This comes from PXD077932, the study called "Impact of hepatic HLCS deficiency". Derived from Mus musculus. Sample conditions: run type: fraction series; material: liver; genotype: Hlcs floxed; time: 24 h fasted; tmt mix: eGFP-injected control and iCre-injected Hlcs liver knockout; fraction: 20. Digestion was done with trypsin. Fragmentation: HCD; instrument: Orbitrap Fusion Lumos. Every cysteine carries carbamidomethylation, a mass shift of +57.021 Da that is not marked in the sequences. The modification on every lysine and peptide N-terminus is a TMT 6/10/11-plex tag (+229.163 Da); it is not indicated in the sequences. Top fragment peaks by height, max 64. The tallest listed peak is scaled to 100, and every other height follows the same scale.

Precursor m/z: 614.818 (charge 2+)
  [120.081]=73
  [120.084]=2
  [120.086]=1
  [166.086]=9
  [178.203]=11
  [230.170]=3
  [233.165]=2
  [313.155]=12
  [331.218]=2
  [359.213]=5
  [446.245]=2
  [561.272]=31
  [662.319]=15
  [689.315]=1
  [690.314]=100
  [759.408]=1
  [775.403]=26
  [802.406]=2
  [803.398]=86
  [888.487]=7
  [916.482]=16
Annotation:
y1 166.086
y2 313.155
b1 359.213
b2 446.245
b3 561.272
b4 690.314
b5 803.398
b6 916.482
a1 331.218
a4 662.319
a5 775.403
a6 888.487
F immonium 120.081
cleaved tag 230.170
Call: ESDELIFF
Est. probability: 0.99
PTMs: only the fixed ones; Molecular formula: C55[13C]4H86N9[15N]O18; Calculated mass: 1227.6226 Da; Explained intensity: 95%; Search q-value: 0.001; Neutral mass: 1227.621 Da; Cleavage: one end was not made by the enzyme